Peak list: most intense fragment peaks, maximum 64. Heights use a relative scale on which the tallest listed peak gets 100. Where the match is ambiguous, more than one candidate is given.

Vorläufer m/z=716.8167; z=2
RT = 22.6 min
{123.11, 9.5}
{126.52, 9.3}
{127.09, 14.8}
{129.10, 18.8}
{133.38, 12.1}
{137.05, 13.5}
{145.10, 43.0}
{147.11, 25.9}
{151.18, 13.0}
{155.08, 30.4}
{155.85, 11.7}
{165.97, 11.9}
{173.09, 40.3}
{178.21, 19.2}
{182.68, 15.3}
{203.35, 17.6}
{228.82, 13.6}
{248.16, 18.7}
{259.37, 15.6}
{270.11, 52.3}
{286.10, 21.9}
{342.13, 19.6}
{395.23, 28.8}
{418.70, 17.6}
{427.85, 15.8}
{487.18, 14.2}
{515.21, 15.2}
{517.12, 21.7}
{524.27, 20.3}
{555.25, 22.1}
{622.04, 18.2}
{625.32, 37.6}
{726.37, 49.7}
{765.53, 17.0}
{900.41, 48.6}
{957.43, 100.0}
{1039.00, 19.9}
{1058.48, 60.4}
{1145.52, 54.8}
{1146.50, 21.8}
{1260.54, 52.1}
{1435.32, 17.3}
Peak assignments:
147.11: y1
248.16: y2
395.23: y3
524.27: y4
625.32: y5
726.37: y6
900.41: y7
957.43: y8
1058.48: y9
1145.52: y10
1260.54: y11
173.09: b2
129.10: y1-H2O
155.08: b2-H2O
270.11: b3-H2O
515.21: b6-H2O
145.10: a2
Rank 1: ATDSTGC(+71.04)TTEFTK (0.90)
Modifications: propionamide on C7
Elemental formula: C58H93N15O25S
Matched intensity: 63%
Bond coverage: 11 of 12
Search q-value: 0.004
Protein's organism: Flavobacterium johnsoniae

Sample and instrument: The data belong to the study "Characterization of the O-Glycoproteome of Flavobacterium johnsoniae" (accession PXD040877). The sample was obtained from Flavobacterium johnsoniae UW101. Sample conditions: strain: UW101; extract: SDS-PAGE gel bands, trypsin digest. Digestion was done with trypsin. The mass spectrometer used for acquisition was Orbitrap Fusion Lumos.